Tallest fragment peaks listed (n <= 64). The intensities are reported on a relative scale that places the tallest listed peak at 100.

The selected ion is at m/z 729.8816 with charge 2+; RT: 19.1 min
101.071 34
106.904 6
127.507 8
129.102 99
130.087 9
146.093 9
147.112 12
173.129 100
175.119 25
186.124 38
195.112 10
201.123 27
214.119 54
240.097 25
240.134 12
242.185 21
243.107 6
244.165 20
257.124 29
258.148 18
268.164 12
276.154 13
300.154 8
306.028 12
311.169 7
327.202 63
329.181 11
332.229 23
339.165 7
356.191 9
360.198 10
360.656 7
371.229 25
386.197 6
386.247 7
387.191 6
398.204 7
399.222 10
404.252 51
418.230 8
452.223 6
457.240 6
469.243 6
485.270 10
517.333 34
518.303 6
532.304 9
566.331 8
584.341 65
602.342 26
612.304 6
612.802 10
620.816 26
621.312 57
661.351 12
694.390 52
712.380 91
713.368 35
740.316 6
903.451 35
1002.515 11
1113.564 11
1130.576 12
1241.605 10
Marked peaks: 147.112 y1; 276.154 y2; 532.304 y4; 661.351 y5; 903.451 y7; 452.223 y7++; 1002.515 y8; 1130.576 y9; 201.123 b2; 329.181 b3; 457.240 b4; 129.102 y1-H2O; 130.087 y1-NH3; 258.148 y2-H2O; 386.197 y3-H2O; 387.191 y3-NH3; 1241.605 y10-NH3; 620.816 y10-H2O++; 621.312 y10-NH3++; 311.169 b3-H2O; 173.129 a2; 356.191 int VQQ; 101.071 imm. Q
Possible sequences: {"TVQQVNQEKQEK": 0.99}
Mods: none | Precursor error: +0.8 ppm | Explained intensity: 38% | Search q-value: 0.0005 | Organism: Homo sapiens | Measured neutral mass: 1457.749 Da

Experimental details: Species of origin: Homo sapiens. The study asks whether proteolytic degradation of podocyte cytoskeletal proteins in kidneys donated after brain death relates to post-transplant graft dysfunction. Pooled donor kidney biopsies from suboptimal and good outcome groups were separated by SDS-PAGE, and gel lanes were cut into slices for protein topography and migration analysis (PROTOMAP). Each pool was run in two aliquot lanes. The sample: run type: fraction series; material: kidney cortex biopsy, pooled; fraction: gel slice 06. Proteins were proteolysed with trypsin. The instrument was Q Exactive HF.